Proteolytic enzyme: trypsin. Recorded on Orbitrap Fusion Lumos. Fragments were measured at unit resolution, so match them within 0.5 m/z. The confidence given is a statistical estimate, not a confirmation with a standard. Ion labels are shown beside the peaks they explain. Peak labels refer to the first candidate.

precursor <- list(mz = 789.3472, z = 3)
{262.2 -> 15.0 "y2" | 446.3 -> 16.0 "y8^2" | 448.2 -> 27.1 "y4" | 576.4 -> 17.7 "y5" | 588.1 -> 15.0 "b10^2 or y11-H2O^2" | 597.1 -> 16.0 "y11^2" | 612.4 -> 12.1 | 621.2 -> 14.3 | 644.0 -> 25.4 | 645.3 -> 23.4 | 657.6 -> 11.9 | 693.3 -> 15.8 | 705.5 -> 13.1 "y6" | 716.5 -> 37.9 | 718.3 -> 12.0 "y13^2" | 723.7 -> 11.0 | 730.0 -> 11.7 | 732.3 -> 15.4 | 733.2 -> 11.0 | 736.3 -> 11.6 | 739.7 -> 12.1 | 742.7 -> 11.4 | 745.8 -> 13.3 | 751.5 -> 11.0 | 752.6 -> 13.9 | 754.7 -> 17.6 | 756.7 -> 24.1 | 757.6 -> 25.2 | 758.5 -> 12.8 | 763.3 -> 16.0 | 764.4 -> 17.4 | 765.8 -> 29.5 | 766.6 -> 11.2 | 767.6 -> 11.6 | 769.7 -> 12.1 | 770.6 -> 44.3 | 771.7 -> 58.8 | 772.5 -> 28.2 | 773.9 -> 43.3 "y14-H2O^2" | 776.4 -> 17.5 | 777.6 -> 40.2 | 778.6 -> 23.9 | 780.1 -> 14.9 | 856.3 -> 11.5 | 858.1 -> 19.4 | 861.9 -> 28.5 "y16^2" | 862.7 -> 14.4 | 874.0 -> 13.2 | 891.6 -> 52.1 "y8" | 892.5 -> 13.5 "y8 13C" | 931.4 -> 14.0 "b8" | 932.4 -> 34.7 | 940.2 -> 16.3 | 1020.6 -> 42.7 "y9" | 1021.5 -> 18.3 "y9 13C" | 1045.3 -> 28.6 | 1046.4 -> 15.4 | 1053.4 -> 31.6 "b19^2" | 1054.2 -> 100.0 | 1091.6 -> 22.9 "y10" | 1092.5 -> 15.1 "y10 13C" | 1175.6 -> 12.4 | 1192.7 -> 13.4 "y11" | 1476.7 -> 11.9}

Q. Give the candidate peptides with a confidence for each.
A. RMQNNSAENETAEGEEKGESR 99%

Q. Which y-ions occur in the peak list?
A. y2, y4, y5, y6, y8, y9, y10, y11, y13 and y16.